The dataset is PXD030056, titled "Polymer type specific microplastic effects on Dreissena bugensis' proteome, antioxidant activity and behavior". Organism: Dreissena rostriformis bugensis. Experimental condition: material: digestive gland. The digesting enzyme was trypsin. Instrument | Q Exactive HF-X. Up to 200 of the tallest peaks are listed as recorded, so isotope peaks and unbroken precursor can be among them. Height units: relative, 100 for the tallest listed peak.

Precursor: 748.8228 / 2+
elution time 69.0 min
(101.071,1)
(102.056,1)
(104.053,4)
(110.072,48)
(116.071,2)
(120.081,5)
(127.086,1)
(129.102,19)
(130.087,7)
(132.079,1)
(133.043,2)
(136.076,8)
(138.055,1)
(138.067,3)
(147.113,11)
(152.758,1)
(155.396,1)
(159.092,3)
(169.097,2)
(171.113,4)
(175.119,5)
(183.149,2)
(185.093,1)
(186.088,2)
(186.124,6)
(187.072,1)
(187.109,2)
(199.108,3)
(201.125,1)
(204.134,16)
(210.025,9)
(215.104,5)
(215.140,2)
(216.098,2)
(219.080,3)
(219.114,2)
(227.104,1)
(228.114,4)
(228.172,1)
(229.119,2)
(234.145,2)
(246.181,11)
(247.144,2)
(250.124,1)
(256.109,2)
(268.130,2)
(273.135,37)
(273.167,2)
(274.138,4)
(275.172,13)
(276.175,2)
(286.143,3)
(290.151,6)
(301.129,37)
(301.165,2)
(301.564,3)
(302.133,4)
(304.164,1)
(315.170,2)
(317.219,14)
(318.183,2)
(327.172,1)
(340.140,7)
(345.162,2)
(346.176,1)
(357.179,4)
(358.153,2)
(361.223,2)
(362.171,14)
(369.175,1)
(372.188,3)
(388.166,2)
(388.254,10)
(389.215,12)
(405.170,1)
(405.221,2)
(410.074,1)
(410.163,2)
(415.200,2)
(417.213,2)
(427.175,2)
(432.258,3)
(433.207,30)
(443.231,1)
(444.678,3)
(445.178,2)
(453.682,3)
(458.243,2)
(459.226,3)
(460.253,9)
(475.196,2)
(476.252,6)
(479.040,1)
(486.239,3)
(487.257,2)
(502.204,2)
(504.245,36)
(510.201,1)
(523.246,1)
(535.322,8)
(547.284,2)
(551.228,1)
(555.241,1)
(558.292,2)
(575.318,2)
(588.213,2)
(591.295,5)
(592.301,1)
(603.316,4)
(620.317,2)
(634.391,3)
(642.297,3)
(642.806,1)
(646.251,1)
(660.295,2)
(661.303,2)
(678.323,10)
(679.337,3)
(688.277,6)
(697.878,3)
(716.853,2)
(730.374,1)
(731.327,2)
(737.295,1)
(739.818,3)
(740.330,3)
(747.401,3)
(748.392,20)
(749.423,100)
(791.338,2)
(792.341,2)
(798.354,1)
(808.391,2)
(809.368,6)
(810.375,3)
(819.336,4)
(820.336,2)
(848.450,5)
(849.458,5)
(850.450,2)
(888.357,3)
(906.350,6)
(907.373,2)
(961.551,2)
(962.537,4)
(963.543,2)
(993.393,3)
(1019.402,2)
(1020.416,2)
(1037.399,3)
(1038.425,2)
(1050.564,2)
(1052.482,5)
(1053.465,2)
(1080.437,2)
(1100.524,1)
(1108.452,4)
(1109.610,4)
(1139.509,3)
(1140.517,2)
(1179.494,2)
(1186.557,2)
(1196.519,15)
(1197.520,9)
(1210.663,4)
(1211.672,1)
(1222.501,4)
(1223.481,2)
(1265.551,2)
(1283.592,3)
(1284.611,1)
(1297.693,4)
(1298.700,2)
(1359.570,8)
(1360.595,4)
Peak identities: 147.113 -> y1 | 204.134 -> y2 | 275.172 -> y3 | 389.215 -> y4 | 460.253 -> y5 | 591.295 -> y6 | 678.323 -> y7 | 809.368 -> y8 | 1052.482 -> y10 | 1139.509 -> y11 | 1196.519 -> y12 | 1359.570 -> y13 | 301.129 -> b2 | 358.153 -> b3 | 502.204 -> b5 | 688.277 -> b6 | 819.336 -> b7 | 410.163 -> b7²⁺ | 906.350 -> b8 | 453.682 -> b8²⁺ | 1037.399 -> b9 | 1108.452 -> b10 | 1222.501 -> b11 | 129.102 -> y1-H2O | 130.087 -> y1-NH3 | 186.124 -> y2-H2O | 187.109 -> y2-NH3 | 372.188 -> y4-NH3 | 443.231 -> y5-NH3 | 791.338 -> y8-H2O | 1179.494 -> y12-NH3 | 340.140 -> b3-H2O | 427.175 -> b4-H2O | 888.357 -> b8-H2O | 444.678 -> b8-H2O²⁺ | 1019.402 -> b9-H2O | 510.201 -> b9-H2O²⁺ | 273.135 -> a2 | 1080.437 -> a10 | 739.818 -> precursor-H2O²⁺ | 186.088 -> internal AN | 219.080 -> internal MS | 388.166 -> internal MANA | 104.053 -> imm. M | 110.072 -> imm. H | 136.076 -> imm. Y | 159.092 -> imm. W | 274.138 -> a2 13C | 276.175 -> y3 13C | 302.133 -> b2 13C | 445.178 -> b8-H2O²⁺ 13C | 592.301 -> y6 13C | 792.341 -> y8-H2O 13C | 810.375 -> y8 13C | 820.336 -> b7 13C | 1140.517 -> y11 13C | 1197.520 -> y12 13C
Possible peptides:
1) HYGSGWMSMANAGK (99%)
Monoisotopic mass: 1495.6337 Da | Precursor error: -1.7 ppm | Backbone bonds with an ion: 13 of 13 | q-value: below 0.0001 | Measured neutral mass: 1495.631 Da | Order not shown by the fragments: none